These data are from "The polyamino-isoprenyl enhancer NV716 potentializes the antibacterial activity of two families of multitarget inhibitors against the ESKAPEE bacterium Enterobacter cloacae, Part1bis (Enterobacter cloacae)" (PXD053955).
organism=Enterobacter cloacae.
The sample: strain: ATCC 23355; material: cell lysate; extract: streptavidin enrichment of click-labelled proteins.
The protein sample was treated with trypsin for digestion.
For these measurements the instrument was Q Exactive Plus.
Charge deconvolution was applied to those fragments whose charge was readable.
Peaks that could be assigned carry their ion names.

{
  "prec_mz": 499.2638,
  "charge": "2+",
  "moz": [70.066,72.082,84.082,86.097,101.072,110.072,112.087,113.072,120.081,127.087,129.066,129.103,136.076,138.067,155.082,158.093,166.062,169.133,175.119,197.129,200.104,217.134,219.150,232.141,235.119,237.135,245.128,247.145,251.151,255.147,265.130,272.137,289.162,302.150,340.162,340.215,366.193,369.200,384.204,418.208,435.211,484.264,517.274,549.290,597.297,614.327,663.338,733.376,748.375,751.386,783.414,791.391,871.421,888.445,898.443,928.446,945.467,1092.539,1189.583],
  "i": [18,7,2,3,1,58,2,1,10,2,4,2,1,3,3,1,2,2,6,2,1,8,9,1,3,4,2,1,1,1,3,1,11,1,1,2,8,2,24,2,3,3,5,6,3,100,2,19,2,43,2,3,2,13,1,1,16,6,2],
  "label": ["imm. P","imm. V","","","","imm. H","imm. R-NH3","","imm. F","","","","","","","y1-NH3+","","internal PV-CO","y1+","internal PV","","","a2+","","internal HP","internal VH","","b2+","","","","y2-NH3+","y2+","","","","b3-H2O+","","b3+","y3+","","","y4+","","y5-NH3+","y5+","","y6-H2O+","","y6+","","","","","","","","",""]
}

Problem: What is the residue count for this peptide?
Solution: A total of 8 residues.

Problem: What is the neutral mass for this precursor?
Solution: Result 996.513 Da; calc: (m/z − 1.00728) × 2.

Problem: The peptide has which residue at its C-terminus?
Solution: It is arginine (R).

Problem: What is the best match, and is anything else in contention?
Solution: FVHPVENR
Match confidence: 99%

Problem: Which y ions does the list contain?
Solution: y1, y2, y3, y4, y5 and y6.

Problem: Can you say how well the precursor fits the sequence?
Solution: With a calculated m/z of 499.2643, the error comes to -1.1 ppm.

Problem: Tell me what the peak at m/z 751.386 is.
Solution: m/z 751.386 represents y6+, namely the last 6 residues (HPVENR), charge 1+.

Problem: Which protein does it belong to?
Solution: Cytosine-specific methyltransferase (HWQ14_02120, A0A7H8UAQ8), residues 303 to 310.